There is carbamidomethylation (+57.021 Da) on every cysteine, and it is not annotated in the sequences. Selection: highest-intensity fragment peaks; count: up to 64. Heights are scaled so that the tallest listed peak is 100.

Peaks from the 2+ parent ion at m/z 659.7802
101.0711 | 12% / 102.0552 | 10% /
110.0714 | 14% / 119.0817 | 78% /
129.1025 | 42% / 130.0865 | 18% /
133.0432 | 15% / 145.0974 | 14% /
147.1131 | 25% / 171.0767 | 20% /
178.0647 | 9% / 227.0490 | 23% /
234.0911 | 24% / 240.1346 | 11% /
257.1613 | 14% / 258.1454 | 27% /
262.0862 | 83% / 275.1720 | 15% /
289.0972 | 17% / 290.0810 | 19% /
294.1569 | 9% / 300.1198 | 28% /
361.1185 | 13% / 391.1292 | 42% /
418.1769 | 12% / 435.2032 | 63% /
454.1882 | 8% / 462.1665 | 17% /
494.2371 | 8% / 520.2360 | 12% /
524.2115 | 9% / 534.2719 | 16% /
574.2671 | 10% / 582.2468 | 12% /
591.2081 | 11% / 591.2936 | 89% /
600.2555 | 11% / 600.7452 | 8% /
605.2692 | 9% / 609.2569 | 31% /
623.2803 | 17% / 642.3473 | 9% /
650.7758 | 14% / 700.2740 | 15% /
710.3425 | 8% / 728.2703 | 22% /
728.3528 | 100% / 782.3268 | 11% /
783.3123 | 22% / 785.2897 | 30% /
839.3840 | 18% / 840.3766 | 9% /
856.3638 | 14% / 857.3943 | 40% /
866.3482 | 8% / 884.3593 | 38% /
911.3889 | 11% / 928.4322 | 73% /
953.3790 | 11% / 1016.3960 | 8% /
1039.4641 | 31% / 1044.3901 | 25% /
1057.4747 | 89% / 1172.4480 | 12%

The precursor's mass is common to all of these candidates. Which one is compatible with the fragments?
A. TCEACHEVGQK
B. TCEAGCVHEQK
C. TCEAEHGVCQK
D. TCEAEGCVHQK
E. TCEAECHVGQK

Option: C; peptide: TCEAEHGVCQK. Matched b and y ions by option: 11 for A, 11 for B, 19 for C, 13 for D and 13 for E.

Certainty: 0.99
Annotation:
101.0711  imm(Q)
102.0552  imm(E)
110.0714  imm(H)
129.1025  y1-H2O
130.0865  y1-NH3
133.0432  imm(C(cam))
147.1131  y1
234.0911  a2
257.1613  y2-H2O
258.1454  y2-NH3
262.0862  b2
275.1720  y2
289.0972  internal CQ
290.0810  internal CE
294.1569  internal HGV
361.1185  internal CEA
391.1292  b3
418.1769  y3-NH3
435.2032  y3
454.1882  internal HGVC
462.1665  b4
520.2360  y9-H2O^2
534.2719  y4
574.2671  y5-NH3
591.2081  b5
591.2936  y5
600.2555  y10-H2O^2
600.7452  y10-NH3^2
609.2569  y10^2
650.7758  prec-H2O^2
700.2740  a6
728.2703  b6
728.3528  y6
785.2897  b7
839.3840  y7-H2O
840.3766  y7-NH3
856.3638  a8
857.3943  y7
866.3482  b8-H2O
884.3593  b8
928.4322  y8
1016.3960  a9
1039.4641  y9-H2O
1044.3901  b9
1057.4747  y9
1172.4480  b10